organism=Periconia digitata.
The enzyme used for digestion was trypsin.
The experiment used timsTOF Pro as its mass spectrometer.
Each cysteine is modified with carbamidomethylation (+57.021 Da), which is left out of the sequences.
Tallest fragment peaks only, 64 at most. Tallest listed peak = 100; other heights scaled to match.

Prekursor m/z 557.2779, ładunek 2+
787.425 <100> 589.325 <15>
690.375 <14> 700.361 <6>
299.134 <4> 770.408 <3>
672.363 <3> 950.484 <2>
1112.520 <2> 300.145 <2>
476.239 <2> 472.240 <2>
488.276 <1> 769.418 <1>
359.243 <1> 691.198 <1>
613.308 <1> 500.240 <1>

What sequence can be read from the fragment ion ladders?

Precursor m/z 557.2779 at 2+ works out to 1112.541 Da neutral mass.

y series, C-terminal end first, starting from the mass of water plus a proton (19.018):
y? 359.243: +340.225 = an open gap
y? 488.276: +129.033 = E
y? 589.325: +101.049 = T
y? 690.375: +101.050 = T
y? 787.425: +97.050 = P
y? 950.484: +163.059 = Y
Delta (MH+ - last y): 163.06 = Y

These steps get as far as YYPTTE[340.225 Da], leaving the gaps open.

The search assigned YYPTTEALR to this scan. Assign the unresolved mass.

340.225: ALR, 340.222 by calculation
Whole peptide: calculated 1112.550 Da, measured 1112.541.

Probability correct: 0.99
Marked peaks:
ion	m/z
y(3)	359.243
y(4)	488.276
y(5)	589.325
y(6)	690.375
y(7)	787.425
y(8)	950.484
y(6)-18	672.363
y(7)-18	769.418
y(7)-17	770.408
a(2)	299.134